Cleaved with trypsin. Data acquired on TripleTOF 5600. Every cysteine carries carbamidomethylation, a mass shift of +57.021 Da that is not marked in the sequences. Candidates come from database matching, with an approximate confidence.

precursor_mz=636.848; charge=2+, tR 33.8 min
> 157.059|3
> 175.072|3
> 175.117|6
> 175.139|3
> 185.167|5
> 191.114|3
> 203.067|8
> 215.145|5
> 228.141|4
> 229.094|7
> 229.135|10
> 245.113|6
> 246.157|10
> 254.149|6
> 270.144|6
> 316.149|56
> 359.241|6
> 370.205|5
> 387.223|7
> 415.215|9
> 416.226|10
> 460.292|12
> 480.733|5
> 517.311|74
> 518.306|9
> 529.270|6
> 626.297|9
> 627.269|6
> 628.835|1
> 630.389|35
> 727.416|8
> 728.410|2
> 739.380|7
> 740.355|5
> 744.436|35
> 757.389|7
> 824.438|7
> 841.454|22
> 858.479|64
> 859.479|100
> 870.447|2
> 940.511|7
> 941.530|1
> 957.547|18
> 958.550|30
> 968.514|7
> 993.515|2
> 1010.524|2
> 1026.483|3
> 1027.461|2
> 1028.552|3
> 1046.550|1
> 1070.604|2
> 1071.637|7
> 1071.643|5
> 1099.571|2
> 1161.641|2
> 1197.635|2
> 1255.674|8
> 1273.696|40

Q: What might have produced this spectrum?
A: SDLVNNLGTIAR (prob. 99%)

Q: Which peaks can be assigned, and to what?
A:
517.311 → y5
858.479 → y8
316.149 → b3
630.389 → y6
744.436 → y7
841.454 → y8-NH3
957.547 → y9
460.292 → y4
246.157 → y2
415.215 → b4
727.416 → y7-NH3
203.067 → b2
387.223 → a4
229.094 → int. NN
940.511 → y9-NH3
175.117 → y1
359.241 → y3
529.270 → b5
175.072 → a2
1010.524 → b10-NH3

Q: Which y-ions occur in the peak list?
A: y1, y2, y3, y4, y5, y6, y7, y8 and y9.